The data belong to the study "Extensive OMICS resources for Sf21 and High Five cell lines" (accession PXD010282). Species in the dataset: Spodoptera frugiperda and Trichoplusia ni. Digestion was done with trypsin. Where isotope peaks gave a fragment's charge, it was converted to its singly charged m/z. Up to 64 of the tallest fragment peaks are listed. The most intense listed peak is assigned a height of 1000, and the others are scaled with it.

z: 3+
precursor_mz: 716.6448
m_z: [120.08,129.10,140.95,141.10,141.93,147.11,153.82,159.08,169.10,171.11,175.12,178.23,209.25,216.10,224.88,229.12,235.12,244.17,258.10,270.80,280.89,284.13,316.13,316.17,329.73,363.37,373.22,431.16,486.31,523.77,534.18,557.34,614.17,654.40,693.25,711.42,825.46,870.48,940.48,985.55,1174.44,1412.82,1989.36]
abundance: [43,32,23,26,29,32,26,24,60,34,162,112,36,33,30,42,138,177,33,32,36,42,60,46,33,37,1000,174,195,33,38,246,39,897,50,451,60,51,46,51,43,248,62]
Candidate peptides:
1) IDPAM[Oxidation]DFDGDDDNGPALPTR (probable, 90%)
Modifications: oxidation on M5 | Elemental formula: C89H134N24O36S | Theoretical neutral mass: 2146.9113 Da | Neutral mass: 2146.913 Da
Peak labels: F immonium (120.08); internal-PA-CO (141.10); internal-PA (169.10); y1 (175.12); b2 (229.12); internal-DPA (284.13); internal-PAM[Oxidation] (316.13); y3 (373.22); internal-DPAM[Oxidation] (431.16); y4 (486.31); y5 (557.34); y6 (654.40); internal-PAM[Oxidation]DFD (693.25); y7 (711.42); y8 (825.46); y9 (940.48)